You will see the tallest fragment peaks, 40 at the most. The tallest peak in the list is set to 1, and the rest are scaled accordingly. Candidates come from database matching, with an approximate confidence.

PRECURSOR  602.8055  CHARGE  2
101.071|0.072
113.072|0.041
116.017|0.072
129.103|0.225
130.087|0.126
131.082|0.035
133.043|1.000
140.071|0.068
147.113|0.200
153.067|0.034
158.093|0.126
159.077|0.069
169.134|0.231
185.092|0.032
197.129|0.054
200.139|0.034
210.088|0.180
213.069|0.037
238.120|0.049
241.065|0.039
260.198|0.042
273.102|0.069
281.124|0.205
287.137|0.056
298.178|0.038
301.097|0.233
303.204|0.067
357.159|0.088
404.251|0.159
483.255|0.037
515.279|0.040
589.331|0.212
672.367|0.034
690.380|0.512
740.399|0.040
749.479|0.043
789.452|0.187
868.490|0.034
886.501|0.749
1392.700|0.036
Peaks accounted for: 147.113 is y1, 303.204 is y3, 404.251 is y4, 589.331 is y6, 690.380 is y7, 789.452 is y8, 886.501 is y9, 159.077 is b2, 129.103 is y1-18, 130.087 is y1-17, 515.279 is y5-17, 672.367 is y7-18, 868.490 is y9-18, 301.097 is b3-18, 131.082 is a2, 169.134 is int. PV-28, 197.129 is int. PV, 287.137 is int. TGQ, 298.178 is int. PVT, 357.159 is int. C[+57.0215]PV, 483.255 is int. PVTGQ, 101.071 is Q immonium, 133.043 is C(cam) immonium
Best match: GTC[+57.0215]PVTGQTGVK, near certain, 99%
Calculated monoisotopic mass: 1203.5918 Da; Precursor mass error: +3.9 ppm; Share of listed intensity explained: 80%; Stretches of unproven order: G1-T2, G7-Q8, G10-V11

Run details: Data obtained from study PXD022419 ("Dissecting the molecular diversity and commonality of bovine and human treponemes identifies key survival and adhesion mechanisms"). Recorded for this sample: organism: Treponema sp. T19; material: cell pellet. The sample was digested using trypsin. Mass spectrometer: Q Exactive.